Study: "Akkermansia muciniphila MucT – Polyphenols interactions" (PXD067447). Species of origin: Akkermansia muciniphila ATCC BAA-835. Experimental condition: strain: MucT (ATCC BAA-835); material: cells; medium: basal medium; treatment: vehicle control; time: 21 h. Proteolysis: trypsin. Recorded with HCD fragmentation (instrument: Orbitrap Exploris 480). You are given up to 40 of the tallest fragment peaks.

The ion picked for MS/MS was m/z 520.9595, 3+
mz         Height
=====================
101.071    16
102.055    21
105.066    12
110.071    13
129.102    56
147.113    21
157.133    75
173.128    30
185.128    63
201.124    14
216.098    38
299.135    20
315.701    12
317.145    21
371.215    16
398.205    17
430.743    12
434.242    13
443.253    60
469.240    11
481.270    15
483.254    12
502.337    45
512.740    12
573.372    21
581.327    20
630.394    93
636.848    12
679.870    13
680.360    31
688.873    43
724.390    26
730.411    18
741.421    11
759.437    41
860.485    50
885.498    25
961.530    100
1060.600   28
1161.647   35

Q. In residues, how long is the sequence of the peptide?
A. Residues: 16.

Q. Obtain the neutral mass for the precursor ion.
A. Subtract 1.00728 from the m/z and multiply the result by 3: 1559.857 Da.

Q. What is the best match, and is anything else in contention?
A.
1. LASQTVTTEGAGGKLK (very strong, 99%)

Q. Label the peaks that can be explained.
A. y1 147.113 | y5 502.337 | y6 573.372 | y7 630.394 | y7(2+) 315.701 | y8 759.437 | y9 860.485 | y9(2+) 430.743 | y10 961.530 | y10(2+) 481.270 | y11 1060.600 | y12 1161.647 | y12(2+) 581.327 | y14(2+) 688.873 | y15(2+) 724.390 | b2 185.128 | y1-18 129.102 | y8-18 741.421 | y8-18(2+) 371.215 | y13-17(2+) 636.848 | y14-18(2+) 679.870 | y14-17(2+) 680.360 | b5-18 483.254 | a2 157.133 | internal TV-28 173.128 | internal TV 201.124 | internal SQ 216.098 | internal SQT-18 299.135 | internal SQT 317.145 | imm Q 101.071 | imm E 102.055

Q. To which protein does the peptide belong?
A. Nucleoid-associated protein Amuc_1227 (Amuc_1227, B2URG7), residues 24 to 39.

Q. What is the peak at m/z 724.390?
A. The peak at m/z 724.390 belongs to y15(2+), i.e. the last 15 residues (ASQTVTTEGAGGKLK), charge 2+.

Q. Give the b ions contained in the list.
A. b2.

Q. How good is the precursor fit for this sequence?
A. We calculate m/z 520.9579, so the error is +3.1 ppm.